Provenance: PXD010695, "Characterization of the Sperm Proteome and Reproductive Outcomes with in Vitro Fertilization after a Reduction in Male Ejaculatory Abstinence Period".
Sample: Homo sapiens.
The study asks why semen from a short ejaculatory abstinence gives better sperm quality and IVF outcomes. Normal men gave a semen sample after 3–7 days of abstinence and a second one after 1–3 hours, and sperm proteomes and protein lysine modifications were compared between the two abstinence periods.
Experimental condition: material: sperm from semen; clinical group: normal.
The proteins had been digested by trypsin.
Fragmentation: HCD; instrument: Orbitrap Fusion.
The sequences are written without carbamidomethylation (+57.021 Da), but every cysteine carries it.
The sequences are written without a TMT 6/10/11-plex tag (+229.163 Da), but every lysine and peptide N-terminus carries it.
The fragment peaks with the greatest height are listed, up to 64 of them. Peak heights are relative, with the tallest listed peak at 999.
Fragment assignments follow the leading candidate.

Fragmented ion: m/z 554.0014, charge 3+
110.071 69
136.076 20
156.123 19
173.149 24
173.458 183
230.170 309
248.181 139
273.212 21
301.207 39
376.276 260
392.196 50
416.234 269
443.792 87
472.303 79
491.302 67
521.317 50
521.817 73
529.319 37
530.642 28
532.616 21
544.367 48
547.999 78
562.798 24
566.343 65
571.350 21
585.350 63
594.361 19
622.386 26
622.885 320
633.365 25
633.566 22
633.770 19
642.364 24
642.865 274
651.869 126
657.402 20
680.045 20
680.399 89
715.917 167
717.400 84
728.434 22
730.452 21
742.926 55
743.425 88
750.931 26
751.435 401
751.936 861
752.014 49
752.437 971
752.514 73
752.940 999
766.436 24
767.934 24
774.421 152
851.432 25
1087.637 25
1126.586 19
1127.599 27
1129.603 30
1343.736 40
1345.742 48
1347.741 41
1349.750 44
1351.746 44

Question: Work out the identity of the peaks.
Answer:
376.276	y1 +K
491.302	y2 +D
717.400	y4 +PE
774.421	y5 +G
566.343	y6 2+ +K
622.885	y7 2+ +I
680.399	y8 2+ +D
301.207	b1 +A
416.234	b2 +D
529.319	b3 +I
443.792	b4 2+ +K
472.303	b5 2+ +G
585.350	b7 2+ +PE
642.865	b8 2+ +D
273.212	a1
547.999	p-H2O 3+
230.170	whole tag

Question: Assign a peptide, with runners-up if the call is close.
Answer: ADIKGPEDK
Confidence: firm, 99%

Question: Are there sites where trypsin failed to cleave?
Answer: Missed cleavage count: 1; located after K4.